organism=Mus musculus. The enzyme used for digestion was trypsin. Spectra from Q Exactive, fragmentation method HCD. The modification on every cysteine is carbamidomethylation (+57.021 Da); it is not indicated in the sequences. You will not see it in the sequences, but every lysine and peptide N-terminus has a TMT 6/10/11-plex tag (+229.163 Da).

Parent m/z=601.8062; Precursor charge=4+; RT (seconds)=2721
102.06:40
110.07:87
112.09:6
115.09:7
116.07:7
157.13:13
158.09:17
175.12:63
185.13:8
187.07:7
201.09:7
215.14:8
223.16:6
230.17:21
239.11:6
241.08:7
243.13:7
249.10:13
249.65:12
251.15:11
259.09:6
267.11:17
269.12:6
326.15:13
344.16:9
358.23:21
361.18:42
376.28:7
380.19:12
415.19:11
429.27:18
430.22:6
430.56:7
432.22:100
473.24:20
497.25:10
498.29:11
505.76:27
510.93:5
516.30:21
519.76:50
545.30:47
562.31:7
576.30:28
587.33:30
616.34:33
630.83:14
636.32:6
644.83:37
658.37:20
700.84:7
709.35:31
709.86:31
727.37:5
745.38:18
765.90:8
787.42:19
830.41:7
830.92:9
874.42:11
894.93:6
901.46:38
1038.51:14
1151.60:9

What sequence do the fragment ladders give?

The precursor at m/z 601.8062 with charge 4+ has a neutral mass of 2403.196 Da.

y-ion series, C-terminus onward, starting at 19.018 (water plus a proton):
y1 175.12: +156.10 = R
y 361.18: +186.06 = maybe W, or A + D, or E + G; order not shown
y 432.22: +71.04 = A
y 545.30: +113.08 = L/I
y 616.34: +71.04 = A
y 745.38: +129.04 = E
y 874.42: +129.04 = E
The gap from the last y ion to the whole peptide (MH+) is 1529.78, which corresponds to an unassigned stretch

b ladder, read from the N-terminal end, beginning with a proton (1.007):
b1 358.23: +357.22 = Q with the terminal +229.16
b2 429.27: +71.04 = A
b3 516.30: +87.03 = S
b4 587.33: +71.03 = A
b5 658.37: +71.04 = A
b6 787.42: +129.05 = E
b7 901.46: +114.04 = N
b8 1038.51: +137.05 = H
b9 1151.60: +113.09 = L/I

b 1151.60 plus y 874.42 differs from the neutral mass plus two protons by 379.19 = an unassigned stretch

Sequence with mass gaps: QASAAENHL[379.19 Da]EEALA[186.06 Da]R. L stands for leucine or isoleucine, which have the same mass.

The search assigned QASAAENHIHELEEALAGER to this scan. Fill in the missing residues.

HEL weighs 379.186, for the gap of 379.19.
GE weighs 186.064, for the gap of 186.06.
Total: 2403.198 Da calculated, 2403.196 Da from the precursor.

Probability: 0.99
Fragment matches:
175.12  y1
361.18  y3
432.22  y4
545.30  y5
616.34  y6
745.38  y7
874.42  y8
358.23  b1
429.27  b2
516.30  b3
587.33  b4
658.37  b5
787.42  b6
901.46  b7
1038.51  b8
519.76  b8++
1151.60  b9
576.30  b9++
644.83  b10++
430.22  b10+++
709.35  b11++
473.24  b11+++
765.90  b12++
510.93  b12+++
830.41  b13++
894.93  b14++
158.09  y1-NH3
344.16  y3-NH3
415.19  y4-NH3
727.37  y7-H2O
498.29  b3-H2O
636.32  b10-NH3++
700.84  b11-NH3++
157.13  internal-AL-CO
185.13  internal-AL
187.07  internal-GE
201.09  internal-AE
215.14  internal-EL-CO
223.16  internal-HI-CO
239.11  internal-HE-CO
241.08  internal-EE-H2O
243.13  internal-EL
249.10  internal-HE-H2O
251.15  internal-HI
259.09  internal-EE
267.11  internal-HE
380.19  internal-IHE
102.06  imm(E)
110.07  imm(H)
112.09  imm(R-NH3)
230.17  intact tag
430.56  b10+++ isotope
709.86  b11++ isotope
830.92  b13++ isotope